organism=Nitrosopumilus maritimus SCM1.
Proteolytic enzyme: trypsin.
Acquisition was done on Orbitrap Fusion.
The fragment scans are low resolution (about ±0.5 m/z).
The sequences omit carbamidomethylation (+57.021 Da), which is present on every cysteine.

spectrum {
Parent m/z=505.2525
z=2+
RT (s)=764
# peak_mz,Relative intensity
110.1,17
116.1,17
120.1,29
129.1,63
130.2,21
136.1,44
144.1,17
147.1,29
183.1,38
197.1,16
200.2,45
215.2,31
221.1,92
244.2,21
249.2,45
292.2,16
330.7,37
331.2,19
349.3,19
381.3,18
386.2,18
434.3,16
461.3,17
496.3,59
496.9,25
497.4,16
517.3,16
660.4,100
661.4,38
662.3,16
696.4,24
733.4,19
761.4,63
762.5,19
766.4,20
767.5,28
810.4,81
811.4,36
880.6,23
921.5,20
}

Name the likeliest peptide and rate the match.
AQNSIFSDK
Assignment confidence: 99%
Other candidates: none

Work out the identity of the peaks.
147.1 -> y1; 349.3 -> y3; 696.4 -> y6; 810.4 -> y7; 200.2 -> b2; 129.1 -> y1-H2O; 244.2 -> y2-H2O; 331.2 -> y3-H2O; 921.5 -> y8-NH3; 183.1 -> b2-NH3; 120.1 -> F immonium; 811.4 -> y7 13C

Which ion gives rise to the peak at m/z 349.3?
m/z 349.3 is identified as y3, representing the last 3 residues (SDK), charge 1+.

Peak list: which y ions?
y1, y3, y6 and y7.

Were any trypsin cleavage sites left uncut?
No missed cleavages.

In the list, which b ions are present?
b2.